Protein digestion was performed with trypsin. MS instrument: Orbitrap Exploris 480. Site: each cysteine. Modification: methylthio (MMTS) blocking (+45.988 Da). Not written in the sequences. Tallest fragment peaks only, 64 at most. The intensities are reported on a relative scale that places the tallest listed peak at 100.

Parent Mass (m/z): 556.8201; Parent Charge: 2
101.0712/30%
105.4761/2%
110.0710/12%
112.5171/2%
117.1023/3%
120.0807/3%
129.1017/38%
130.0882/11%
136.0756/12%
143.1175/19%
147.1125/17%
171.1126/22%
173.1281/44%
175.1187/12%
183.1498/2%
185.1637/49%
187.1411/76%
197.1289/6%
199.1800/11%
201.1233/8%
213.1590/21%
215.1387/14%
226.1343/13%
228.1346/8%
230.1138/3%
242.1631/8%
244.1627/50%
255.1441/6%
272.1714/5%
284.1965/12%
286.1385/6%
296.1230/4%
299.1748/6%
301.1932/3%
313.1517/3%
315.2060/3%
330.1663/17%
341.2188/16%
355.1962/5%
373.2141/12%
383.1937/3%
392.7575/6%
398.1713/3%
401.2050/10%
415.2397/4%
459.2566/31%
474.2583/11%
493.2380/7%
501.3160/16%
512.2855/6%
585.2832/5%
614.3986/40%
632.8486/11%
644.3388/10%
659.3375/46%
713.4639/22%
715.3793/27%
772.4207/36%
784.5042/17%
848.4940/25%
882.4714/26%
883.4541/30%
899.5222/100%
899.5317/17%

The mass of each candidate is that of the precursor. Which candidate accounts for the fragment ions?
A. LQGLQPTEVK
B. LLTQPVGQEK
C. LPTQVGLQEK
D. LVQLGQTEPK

D - LVQLGQTEPK. b and y ion matches: 2 for A, 1 for B, 1 for C and 9 for D.

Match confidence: 0.99
Fragment matches: 101.0712 (immonium Q); 129.1017 (y1-H2O); 130.0882 (y1-NH3); 147.1125 (y1); 185.1637 (a2); 213.1590 (b2); 244.1627 (y2); 330.1663 (y6²⁺); 341.2188 (b3); 355.1962 (y3-H2O); 373.2141 (y3); 474.2583 (y4); 585.2832 (y5-NH3); 659.3375 (y6); 772.4207 (y7); 882.4714 (y8-H2O); 883.4541 (y8-NH3)
Another precursor seems to contribute: TIDAVIKTPR/2 at m/z 557.33, with 175.1187 (y1); 215.1387 (b2); 272.1714 (y2); 401.2050 (b4); 501.3160 (y4); 614.3986 (y5); 713.4639 (y6); 784.5042 (y7); 899.5317 (y8)